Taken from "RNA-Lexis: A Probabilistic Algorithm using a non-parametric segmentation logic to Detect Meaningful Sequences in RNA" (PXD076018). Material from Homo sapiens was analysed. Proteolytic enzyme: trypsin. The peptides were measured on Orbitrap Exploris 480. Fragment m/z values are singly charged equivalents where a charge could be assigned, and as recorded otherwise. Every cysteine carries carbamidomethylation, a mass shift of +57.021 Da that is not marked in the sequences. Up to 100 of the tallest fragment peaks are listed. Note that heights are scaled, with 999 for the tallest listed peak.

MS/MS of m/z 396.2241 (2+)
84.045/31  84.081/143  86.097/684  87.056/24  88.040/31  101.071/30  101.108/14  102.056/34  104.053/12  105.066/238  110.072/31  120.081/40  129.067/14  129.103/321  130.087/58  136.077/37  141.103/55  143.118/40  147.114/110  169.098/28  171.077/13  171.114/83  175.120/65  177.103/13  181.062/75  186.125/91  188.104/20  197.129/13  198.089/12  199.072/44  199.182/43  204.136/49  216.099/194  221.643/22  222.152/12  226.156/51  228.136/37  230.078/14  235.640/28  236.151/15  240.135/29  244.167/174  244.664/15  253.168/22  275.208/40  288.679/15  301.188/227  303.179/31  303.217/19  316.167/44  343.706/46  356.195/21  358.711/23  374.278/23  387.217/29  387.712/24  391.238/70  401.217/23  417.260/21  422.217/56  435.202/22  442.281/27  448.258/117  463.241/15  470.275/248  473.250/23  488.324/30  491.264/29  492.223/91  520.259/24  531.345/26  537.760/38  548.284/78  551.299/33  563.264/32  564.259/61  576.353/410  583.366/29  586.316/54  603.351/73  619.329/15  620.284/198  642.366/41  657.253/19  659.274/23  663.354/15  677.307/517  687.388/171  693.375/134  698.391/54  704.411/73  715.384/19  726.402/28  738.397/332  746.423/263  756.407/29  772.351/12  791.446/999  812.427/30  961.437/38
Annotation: -
Peptide call: no confident match